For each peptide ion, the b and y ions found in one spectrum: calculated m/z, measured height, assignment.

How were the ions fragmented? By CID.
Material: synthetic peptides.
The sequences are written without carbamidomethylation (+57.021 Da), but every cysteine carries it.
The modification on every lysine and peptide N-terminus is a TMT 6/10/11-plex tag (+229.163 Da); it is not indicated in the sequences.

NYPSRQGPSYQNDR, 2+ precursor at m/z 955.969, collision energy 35
344.213 [4] [b1]
507.276 [8] [b2]
532.247 [1] [y4]
695.311 [3] [y5]
702.834 [4] [y12 2+]
754.378 [3] [b11 2+]
784.366 [6] [y13 2+]
811.400 [10] [b12 2+]
847.462 [11] [b5]
868.913 [100] [b13 2+]
879.396 [11] [y7]
936.417 [11] [y8]
975.521 [3] [b6]
1032.542 [4] [b7]
1064.476 [5] [y9]
1216.627 [2] [b9]
1220.577 [1] [y10]
1379.691 [2] [b10]
1507.749 [3] [b11]
1621.792 [2] [b12]
1736.819 [66] [b13]

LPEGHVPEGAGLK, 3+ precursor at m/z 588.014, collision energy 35
343.254 [1] [b1]
376.276 [10] [y1]
382.219 [70] [b5 2+]
431.753 [35] [b6 2+]
450.771 [100] [y7 2+]
480.279 [1] [b7 2+]
489.360 [3] [y2]
500.305 [11] [y8 2+]
544.801 [8] [b8 2+]
546.381 [11] [y3]
569.350 [8] [b3]
573.311 [4] [b9 2+]
597.346 [3] [y10 2+]
608.830 [9] [b10 2+]
617.418 [3] [y4]
626.371 [6] [b4]
637.341 [5] [b11 2+]
674.440 [12] [y5]
710.393 [2] [y12 2+]
763.430 [10] [b5]
803.482 [3] [y6]
862.498 [47] [b6]
900.535 [47] [y7]

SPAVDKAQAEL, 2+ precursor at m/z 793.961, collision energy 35
317.202 [20] [b1]
414.255 [1] [b2]
460.240 [2] [y4]
485.292 [6] [b3]
528.826 [10] [b6 2+]
531.277 [1] [y5]
564.345 [11] [b7 2+]
584.361 [10] [b4]
587.337 [2] [y9 2+]
628.374 [52] [b8 2+]
635.864 [9] [y10 2+]
663.893 [37] [b9 2+]
699.387 [49] [b5]
728.414 [100] [b10 2+]
888.535 [45] [y6]
1003.562 [11] [y7]
1056.645 [3] [b6]
1102.631 [4] [y8]
1127.682 [3] [b7]
1173.668 [2] [y9]
1270.720 [35] [y10]

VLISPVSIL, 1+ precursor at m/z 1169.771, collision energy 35
329.239 [6] [b1]
442.323 [51] [b2]
528.339 [17] [y5]
555.407 [79] [b3]
615.371 [9] [y6]
642.439 [100] [b4]
739.492 [4] [b5]
838.560 [40] [b6]
841.539 [6] [y8]
925.592 [60] [b7]
1038.676 [36] [b8]

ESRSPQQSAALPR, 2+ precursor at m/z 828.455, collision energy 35
272.172 [3] [y2]
359.213 [4] [b1]
385.256 [1] [y3]
446.245 [1] [b2]
456.293 [1] [y4]
527.330 [2] [y5]
565.294 [1] [b8 2+]
600.812 [6] [b9 2+]
602.346 [7] [b3]
605.836 [2] [y11 2+]
614.362 [2] [y6]
636.331 [23] [b10 2+]
649.352 [100] [y12 2+]
689.378 [3] [b4]
692.873 [22] [b11 2+]
741.399 [4] [b12 2+]
742.421 [4] [y7]
914.489 [2] [b6]
967.532 [13] [y9]
1042.548 [1] [b7]
1054.564 [14] [y10]
1200.617 [1] [b9]
1271.654 [3] [b10]
1297.697 [3] [y12]
1384.738 [12] [b11]
1481.791 [4] [b12]